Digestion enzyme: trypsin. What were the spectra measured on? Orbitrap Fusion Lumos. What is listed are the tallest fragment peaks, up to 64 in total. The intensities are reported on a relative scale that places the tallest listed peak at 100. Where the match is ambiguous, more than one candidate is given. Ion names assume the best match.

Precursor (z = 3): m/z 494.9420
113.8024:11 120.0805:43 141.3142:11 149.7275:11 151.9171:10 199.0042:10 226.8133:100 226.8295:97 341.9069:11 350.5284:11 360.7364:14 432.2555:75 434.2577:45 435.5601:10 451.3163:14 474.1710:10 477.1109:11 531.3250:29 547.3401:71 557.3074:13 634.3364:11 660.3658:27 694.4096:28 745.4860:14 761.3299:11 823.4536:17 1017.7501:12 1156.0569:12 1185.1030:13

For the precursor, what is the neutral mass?
1481.804 Da, which is the difference m/z − 1.00728 multiplied by 3.

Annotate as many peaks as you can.
120.0805 [immonium F] | 350.5284 [y9(3+)] | 432.2555 [y4] | 434.2577 [b1] | 531.3250 [y5] | 547.3401 [b2] | 660.3658 [y6] | 694.4096 [b3] | 823.4536 [b4]

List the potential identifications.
{"[TMTpro]-ELFEEVGLSR": "secure"}